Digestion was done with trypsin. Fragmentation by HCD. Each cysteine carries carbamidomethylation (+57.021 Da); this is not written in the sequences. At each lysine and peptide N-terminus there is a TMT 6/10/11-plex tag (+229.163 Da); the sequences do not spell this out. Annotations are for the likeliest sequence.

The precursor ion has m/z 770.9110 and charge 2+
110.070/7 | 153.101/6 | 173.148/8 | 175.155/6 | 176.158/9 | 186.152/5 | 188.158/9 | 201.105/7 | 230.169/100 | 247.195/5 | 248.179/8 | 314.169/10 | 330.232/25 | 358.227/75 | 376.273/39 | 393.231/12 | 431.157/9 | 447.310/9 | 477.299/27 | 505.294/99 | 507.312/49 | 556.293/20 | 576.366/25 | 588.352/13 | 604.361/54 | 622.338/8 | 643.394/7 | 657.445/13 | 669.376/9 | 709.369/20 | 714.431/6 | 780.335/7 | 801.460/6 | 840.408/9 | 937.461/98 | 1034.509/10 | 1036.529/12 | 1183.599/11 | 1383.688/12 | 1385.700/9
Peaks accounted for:
376.273 → y1 +K
507.312 → y2 +M
622.338 → y3 +D
709.369 → y4 +S
840.408 → y5 +M
937.461 → y6 +P
1036.529 → y7 +V
1183.599 → y8 +F
358.227 → b1 +Q
505.294 → b2 +F
604.361 → b3 +V
1034.509 → b7
330.232 → a1
477.299 → a2
576.366 → a3
431.157 → internal-PMSD
230.169 → cleaved tag
Top candidate: QFVPMSDMK
P(correct): 99%
Formula: C63[13C]8H115N13[15N]2O18S2
Intensity explained: 77%
Cleavages seen: 8 of 8
Order not fixed by the main ion series: none